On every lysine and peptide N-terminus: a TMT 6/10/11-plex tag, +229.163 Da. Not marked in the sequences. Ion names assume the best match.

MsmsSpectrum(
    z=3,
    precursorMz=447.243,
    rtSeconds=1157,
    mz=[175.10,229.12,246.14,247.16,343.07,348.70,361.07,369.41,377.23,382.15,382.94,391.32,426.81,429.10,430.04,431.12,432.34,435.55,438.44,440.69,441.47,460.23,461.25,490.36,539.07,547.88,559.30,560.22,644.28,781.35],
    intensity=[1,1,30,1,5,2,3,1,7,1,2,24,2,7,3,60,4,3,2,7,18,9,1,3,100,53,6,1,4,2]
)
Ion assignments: y1 +R (175.10) | y2 +A (246.14) | y3 +D (361.07) | y4 +V (460.23) | y5 +V (559.30) | y6 2+ +H (348.70) | b3 +NWN (644.28) | b4 +H (781.35) | b4 2+ (391.32) | b5 2+ +V (440.69) | b7 2+ +VD (547.88) | y3-H2O (343.07) | parent-H2O 3+ (441.47) | y4 isotope (461.25) | y5 isotope (560.22)
Interpretation: NWNHVVDAR (prob. 99%)
PTMs: only the fixed ones
Chemical formula: C56[13C]4H91N18[15N]O16
Share of listed intensity explained: 46%
Backbone bonds with an ion: 6 of 8
Source protein: SIN3-HDAC complex-associated factor (SINHCAF, Q9NP50)
Position in protein: 73-81
Protein's organism: Homo sapiens
Observed mass: 1338.707 Da
Order not shown by the fragments: N1-N3

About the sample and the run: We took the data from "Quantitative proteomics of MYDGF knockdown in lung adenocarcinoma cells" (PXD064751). Origin (species): Homo sapiens. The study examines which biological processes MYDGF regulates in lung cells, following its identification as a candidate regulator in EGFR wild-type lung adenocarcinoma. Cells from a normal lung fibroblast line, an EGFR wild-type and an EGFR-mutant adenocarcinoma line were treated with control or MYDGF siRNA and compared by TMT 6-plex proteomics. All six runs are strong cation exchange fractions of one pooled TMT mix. Proteolysis: trypsin. Fragmentation: CID; instrument: Orbitrap Fusion Lumos. Low-resolution MS/MS; allow 0.5 m/z on fragment masses.